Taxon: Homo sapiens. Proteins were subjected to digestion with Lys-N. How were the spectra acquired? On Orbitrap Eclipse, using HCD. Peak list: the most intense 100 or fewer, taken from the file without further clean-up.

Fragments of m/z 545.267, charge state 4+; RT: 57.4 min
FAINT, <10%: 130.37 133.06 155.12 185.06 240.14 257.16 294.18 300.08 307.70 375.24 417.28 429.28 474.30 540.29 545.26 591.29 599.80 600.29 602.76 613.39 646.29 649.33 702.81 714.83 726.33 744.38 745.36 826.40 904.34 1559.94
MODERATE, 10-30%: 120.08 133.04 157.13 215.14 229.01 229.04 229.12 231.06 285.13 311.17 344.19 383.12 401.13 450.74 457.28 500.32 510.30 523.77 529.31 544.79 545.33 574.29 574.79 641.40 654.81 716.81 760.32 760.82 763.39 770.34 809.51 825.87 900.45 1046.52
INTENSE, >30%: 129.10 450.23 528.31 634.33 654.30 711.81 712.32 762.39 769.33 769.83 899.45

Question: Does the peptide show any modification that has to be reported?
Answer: The answer is yes: carbamidomethylation on C9 and carbamidomethylation on C14.

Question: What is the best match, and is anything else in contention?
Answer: KQSIAIDDC[+57.0215]TFHQC[+57.0215]VRLS - 0.99

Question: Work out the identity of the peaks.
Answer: 120.08 [b2-18(2+)] | 133.04 [immonium C(cam)] | 229.12 [internal ID] | 231.06 [internal DD] | 240.14 [b2-17] | 257.16 [b2] | 344.19 [b3] | 375.24 [y3] | 429.28 [a4] | 450.23 [y7(2+)] | 450.74 [y7(2+) 13C] | 457.28 [b4] | 474.30 [y4] | 500.32 [a5] | 510.30 [b5-18] | 523.77 [y8(2+)] | 528.31 [b5] | 529.31 [b5 13C] | 545.26 [precursor(4+)] | 574.29 [y9(2+)] | 574.79 [y9(2+) 13C] | 634.33 [y5] | 641.40 [b6] | 654.30 [y10(2+)] | 654.81 [y10(2+) 13C] | 702.81 [y11-18(2+)] | 711.81 [y11(2+)] | 712.32 [y11(2+) 13C] | 744.38 [y6-18] | 745.36 [y6-17] | 760.32 [y12-18(2+)] | 760.82 [y12-18(2+) 13C] | 762.39 [y6] | 763.39 [y6 13C] | 769.33 [y12(2+)] | 769.83 [y12(2+) 13C] | 825.87 [y13(2+)] | 899.45 [y7] | 900.45 [y7 13C] | 1046.52 [y8]

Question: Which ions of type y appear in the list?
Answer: y3, y4, y5, y6, y7, y8, y9, y10, y11, y12 and y13.